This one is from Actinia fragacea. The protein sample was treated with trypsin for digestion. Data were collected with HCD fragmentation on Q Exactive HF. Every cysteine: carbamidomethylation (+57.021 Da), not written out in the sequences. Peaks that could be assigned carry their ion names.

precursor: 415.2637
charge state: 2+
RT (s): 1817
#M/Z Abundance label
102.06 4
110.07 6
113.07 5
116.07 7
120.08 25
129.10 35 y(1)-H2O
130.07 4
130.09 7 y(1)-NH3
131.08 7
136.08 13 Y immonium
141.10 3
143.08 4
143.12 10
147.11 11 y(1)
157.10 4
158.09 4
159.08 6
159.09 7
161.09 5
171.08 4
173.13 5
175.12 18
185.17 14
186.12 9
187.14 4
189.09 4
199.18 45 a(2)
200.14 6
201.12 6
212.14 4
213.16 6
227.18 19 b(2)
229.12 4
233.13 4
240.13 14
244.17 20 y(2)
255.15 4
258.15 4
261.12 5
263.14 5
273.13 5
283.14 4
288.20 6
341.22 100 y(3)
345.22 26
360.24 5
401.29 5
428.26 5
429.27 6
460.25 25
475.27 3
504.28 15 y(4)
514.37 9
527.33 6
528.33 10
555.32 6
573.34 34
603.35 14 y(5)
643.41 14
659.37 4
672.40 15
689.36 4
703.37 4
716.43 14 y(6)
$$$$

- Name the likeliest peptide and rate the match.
    ILVYPPK (confidence 0.99)

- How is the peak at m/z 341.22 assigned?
  The ion at m/z 341.22 is y(3), corresponding to the last 3 residues (PPK), charge 1+.